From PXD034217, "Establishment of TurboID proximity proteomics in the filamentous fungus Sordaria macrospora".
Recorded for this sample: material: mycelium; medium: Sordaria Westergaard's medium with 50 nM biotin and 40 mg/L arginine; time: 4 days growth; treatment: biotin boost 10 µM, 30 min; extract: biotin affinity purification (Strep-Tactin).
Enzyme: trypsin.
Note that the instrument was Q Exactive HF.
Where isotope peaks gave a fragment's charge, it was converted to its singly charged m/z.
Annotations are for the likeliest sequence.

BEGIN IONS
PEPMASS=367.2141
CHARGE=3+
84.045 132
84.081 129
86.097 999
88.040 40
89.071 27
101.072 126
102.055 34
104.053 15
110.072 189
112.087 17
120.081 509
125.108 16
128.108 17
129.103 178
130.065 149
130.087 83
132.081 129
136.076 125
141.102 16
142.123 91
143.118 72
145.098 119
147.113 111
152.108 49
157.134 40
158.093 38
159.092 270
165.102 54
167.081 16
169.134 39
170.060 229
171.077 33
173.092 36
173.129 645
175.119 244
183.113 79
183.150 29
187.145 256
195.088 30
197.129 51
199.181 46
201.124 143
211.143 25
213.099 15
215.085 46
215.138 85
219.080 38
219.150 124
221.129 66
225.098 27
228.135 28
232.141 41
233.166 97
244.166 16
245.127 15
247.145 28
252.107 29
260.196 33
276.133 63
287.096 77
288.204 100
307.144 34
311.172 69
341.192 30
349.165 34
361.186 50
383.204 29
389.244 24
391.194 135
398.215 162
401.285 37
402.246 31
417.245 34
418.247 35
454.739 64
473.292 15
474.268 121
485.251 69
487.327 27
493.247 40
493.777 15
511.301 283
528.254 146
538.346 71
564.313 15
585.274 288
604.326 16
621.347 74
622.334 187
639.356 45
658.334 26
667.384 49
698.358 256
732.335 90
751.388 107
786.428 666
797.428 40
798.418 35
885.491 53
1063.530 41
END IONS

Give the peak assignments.
m/z 84.045: immonium Q-NH3
m/z 84.081: immonium K-NH3
m/z 86.097: immonium L/I
m/z 101.072: immonium Q
m/z 110.072: immonium H
m/z 120.081: immonium F
m/z 129.103: y1-H2O
m/z 130.087: y1-NH3
m/z 147.113: y1
m/z 187.145: a2
m/z 197.129: b2-H2O
m/z 215.138: b2
m/z 341.192: y2
m/z 398.215: y3
m/z 493.777: y8++
m/z 511.301: y4
m/z 622.334: y5-NH3
m/z 639.356: y5
m/z 786.428: y6
m/z 885.491: y7

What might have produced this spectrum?
* LTVFQLGH(+57.02)K (0.90)

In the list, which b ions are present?
b2.

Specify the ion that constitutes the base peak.
That's immonium L/I at m/z 86.097, in other words the immonium ion of leucine or isoleucine.

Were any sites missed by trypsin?
None were missed.

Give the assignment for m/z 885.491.
m/z 885.491 is labelled y7, which refers to the last 7 residues (VFQLGHK), charge 1+.